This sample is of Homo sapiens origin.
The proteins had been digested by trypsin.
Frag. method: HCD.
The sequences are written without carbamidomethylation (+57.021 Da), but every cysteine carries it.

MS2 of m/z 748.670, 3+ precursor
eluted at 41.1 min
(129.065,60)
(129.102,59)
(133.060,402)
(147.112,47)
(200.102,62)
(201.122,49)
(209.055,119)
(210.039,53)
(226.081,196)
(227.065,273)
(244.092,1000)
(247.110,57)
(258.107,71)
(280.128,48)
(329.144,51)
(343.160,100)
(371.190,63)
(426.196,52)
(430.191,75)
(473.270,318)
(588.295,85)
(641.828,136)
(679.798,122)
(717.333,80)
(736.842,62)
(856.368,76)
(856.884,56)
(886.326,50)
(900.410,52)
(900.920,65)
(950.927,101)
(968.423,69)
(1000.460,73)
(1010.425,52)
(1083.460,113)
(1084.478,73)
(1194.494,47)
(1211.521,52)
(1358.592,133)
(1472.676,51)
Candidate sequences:
1) DQVTAQEIFQDNHEDGPTAK at M+1 (very likely, 85%)
PTMs: none; Calculated mass: 2242.0138 Da; Share of listed intensity explained: 71%
Identified fragments:
129.102,y1-18
147.112,y1
200.102,internal AQ
201.122,y2-17
226.081,b2-18
227.065,b2-17
244.092,b2
258.107,internal QE
329.144,internal AQE
343.160,b3
371.190,internal QEI
426.196,b4-18
430.191,internal TAQE
473.270,y5
588.295,y6
679.798,y12^2
717.333,y7
856.368,y15-17^2
900.410,y16^2
950.927,y17^2
1000.460,y18^2
1083.460,y10
1194.494,y11-17
1211.521,y11
1358.592,y12